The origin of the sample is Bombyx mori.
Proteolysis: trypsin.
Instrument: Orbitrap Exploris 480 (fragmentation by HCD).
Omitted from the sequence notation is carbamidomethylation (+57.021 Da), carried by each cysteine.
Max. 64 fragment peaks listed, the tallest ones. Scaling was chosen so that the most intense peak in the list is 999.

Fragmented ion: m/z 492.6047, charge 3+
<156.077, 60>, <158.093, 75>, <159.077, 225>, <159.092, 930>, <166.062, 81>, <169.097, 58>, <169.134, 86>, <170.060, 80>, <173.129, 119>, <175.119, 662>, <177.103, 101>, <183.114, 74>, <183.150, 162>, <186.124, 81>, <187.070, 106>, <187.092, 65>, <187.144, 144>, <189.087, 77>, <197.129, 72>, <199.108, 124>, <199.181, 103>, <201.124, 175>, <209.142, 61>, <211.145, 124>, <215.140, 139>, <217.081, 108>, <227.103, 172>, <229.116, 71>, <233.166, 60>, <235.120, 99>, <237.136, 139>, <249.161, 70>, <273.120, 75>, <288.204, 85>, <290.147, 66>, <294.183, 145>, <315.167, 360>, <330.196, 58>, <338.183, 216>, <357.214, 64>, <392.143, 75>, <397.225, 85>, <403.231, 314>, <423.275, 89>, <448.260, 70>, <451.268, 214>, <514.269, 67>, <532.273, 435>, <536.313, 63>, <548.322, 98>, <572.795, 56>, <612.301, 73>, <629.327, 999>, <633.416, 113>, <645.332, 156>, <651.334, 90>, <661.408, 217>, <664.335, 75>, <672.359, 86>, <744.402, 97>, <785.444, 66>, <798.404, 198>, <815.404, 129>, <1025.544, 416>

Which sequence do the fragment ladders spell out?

Neutral mass 1474.792 Da (precursor m/z 492.6047, 3+).

Starting from water plus a proton (19.018), the y series reads from the C-terminus:
y1 175.119: +156.101 = R
y2 290.147: +115.028 = D
y3 403.231: +113.084 = L/I
y4 532.273: +129.042 = E
y5 629.327: +97.054 = P
y6 815.404: +186.077 = W
y8 1025.544: +210.140 = maybe L/I + P; order not shown
Mass difference, last y ion to MH+: 450.26 = a gap (residues unknown)

The b series goes from the N-terminus, and its starting value is a proton (1.007):
b2 215.140: +214.133 = maybe L/I + T; order not shown
b4 451.268: +236.128 = maybe H + V; order not shown
b5 548.322: +97.054 = P
b6 661.408: +113.086 = L/I

So far the sequence reads [gap 214.133][gap 236.128]PLWPELDR, with masses in place of the unread parts. I and L are not distinguished.

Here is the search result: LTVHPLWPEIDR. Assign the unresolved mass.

214.133 Da is LT, whose residues add up to 214.132.
236.128 Da is VH, whose residues add up to 236.127.
The whole peptide comes to 1474.793 Da, against 1474.792 measured.

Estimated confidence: 0.99
Fragment matches: {"y1-NH3": 158.09, "imm. W": 159.09, "internal TV-CO": 173.13, "y1": 175.12, "internal TV-H2O": 183.11, "internal PL-CO": 183.15, "a2": 187.14, "b2-H2O": 197.13, "internal PE-CO": 199.11, "internal TV": 201.12, "internal VH-CO": 209.14, "internal PL": 211.15, "b2": 215.14, "internal PE": 227.10, "internal HP": 235.12, "internal VH": 237.14, "y2-NH3": 273.12, "y2": 290.15, "y5 2+": 315.17, "internal TVH": 338.18, "internal PLW": 397.23, "y3": 403.23, "a4": 423.28, "b4": 451.27, "y4-H2O": 514.27, "y4": 532.27, "b5": 548.32, "y9-H2O 2+": 572.80, "y5-NH3": 612.30, "y5": 629.33, "b6": 661.41, "y6": 815.40, "y8": 1025.54}